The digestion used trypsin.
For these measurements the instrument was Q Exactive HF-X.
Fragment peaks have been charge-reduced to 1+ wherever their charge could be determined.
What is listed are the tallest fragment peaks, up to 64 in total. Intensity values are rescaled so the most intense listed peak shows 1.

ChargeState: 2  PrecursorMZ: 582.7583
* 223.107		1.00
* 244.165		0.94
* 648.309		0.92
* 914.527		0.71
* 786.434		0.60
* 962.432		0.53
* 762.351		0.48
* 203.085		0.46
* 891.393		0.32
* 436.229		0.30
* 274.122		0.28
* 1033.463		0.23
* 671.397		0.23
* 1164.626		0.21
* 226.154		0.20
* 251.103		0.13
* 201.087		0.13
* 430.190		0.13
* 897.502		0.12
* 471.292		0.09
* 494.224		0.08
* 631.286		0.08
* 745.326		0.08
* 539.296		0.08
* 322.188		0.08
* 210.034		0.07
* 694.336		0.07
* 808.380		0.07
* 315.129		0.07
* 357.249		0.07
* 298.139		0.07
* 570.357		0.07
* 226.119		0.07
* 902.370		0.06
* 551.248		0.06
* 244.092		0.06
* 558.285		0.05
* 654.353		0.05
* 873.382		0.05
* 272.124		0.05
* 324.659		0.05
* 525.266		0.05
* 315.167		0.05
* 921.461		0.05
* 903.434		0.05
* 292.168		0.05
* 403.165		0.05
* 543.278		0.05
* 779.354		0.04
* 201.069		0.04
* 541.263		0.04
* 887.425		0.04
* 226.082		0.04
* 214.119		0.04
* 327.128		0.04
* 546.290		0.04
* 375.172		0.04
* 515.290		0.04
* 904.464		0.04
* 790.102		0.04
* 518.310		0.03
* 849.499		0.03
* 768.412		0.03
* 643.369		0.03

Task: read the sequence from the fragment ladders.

The precursor is at m/z 582.7583, its charge is 2+, and its neutral mass is 1163.502 Da.

From the C-terminus, the y series, with water plus one proton (19.018) as its origin:
y2 322.188: +303.170 = a gap (could be F + R, in either order)
y3 436.229: +114.041 = N
y5 648.309: +212.080 = a gap (could be D + P, in either order)
y6 762.351: +114.042 = N
y7 891.393: +129.042 = E
y8 962.432: +71.039 = A
y9 1033.463: +71.031 = A
Last y ion to MH+: 131.05 = M

b ladder from the N-terminus, baseline proton = 1.007:
b2 203.085: +202.078 = a gap (could be A + M, or D + S, or T + T, in either order)
b3 274.122: +71.037 = A
b4 403.165: +129.043 = E

Result: MAAEN[212.080]N[303.170], incomplete where a mass is shown.

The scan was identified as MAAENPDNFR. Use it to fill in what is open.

PD accounts for the 212.080 gap (calc. 212.080).
FR accounts for the 303.170 gap (calc. 303.170).
Peptide mass: 1163.503 Da (calculated).

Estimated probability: 99%
Annotation: y5 648.309, y8 962.432, y6 762.351, b2 203.085, y7 891.393, y3 436.229, b3 274.122, y9 1033.463, y5-NH3 631.286, y6-NH3 745.326, y2 322.188, internal AEN 315.129, y7-H2O 873.382, internal AAE 272.124, y5++ 324.659, b4 403.165, internal NPD 327.128, a4 375.172